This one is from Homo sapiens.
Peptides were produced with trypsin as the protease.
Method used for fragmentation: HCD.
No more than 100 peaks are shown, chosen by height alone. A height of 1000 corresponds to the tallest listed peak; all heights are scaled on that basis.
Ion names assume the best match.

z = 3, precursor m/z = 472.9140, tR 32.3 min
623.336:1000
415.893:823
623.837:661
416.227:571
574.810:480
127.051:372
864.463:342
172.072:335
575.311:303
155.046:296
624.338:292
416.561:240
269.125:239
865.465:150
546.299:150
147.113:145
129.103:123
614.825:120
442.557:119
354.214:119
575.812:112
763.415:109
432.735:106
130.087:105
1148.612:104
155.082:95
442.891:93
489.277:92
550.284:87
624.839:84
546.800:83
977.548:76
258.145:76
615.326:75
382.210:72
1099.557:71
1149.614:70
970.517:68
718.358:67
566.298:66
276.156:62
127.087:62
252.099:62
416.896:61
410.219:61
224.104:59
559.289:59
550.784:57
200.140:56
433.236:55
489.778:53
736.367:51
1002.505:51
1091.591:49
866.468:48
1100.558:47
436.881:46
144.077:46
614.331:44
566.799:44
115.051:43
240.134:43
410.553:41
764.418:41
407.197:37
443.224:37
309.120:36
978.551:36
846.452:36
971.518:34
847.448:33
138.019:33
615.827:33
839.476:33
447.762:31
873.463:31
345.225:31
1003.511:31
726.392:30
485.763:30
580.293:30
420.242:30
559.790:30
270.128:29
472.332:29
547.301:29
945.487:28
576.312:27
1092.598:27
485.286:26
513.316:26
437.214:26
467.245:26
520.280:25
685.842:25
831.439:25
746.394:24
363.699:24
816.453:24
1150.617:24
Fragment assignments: y1 at 147.11, y2 at 276.16, y3 at 407.20, y4 at 520.28, y6 at 763.42, y6++ at 382.21, y7 at 864.46, y7++ at 432.74, y8 at 977.55, y8++ at 489.28, y9 at 1091.59, y9++ at 546.30, y10 at 1148.61, y10++ at 574.81, y11++ at 623.34, y11+++ at 415.89, b2 at 172.07, b3 at 269.13, y1-H2O at 129.10, y1-NH3 at 130.09, y2-H2O at 258.15, y6-NH3 at 746.39, y7-H2O at 846.45, y10-NH3++ at 566.30, y11-H2O++ at 614.33, y11-NH3++ at 614.83, b2-NH3 at 155.05, b3-NH3 at 252.10, b4-NH3 at 309.12, a2 at 144.08, internal PG-CO at 127.09, internal PG at 155.08, b3 isotope at 270.13, y11+++ isotope at 416.23, y11+++ 2nd isotope at 416.56, y11+++ 3rd isotope at 416.90, y7++ isotope at 433.24, y8++ isotope at 489.78, y9++ isotope at 546.80, y9++ 2nd isotope at 547.30, y10-NH3++ isotope at 566.80, y10++ isotope at 575.31, y10++ 2nd isotope at 575.81, y10++ 3rd isotope at 576.31, y11-NH3++ isotope at 615.33, y11-NH3++ 2nd isotope at 615.83, y11++ isotope at 623.84, y11++ 2nd isotope at 624.34, y11++ 3rd isotope at 624.84, y6 isotope at 764.42, y7-H2O isotope at 847.45, y7 isotope at 865.47, y7 2nd isotope at 866.47, y8 isotope at 978.55, y9 isotope at 1092.60, y10 isotope at 1149.61, y10 2nd isotope at 1150.62
Call: GNPGNITSRLMEK
Confidence: 99%
Monoisotopic mass: 1415.7191 Da; Mass error: +0.8 ppm; Intensity explained: 79%; Backbone bonds with an ion: 10 of 12; From protein: 3-ketoacyl-CoA thiolase, peroxisomal (ACAA1, P09110); Protein's organism: Homo sapiens; Order not fixed by the main ion series: G1-N2, S8-R9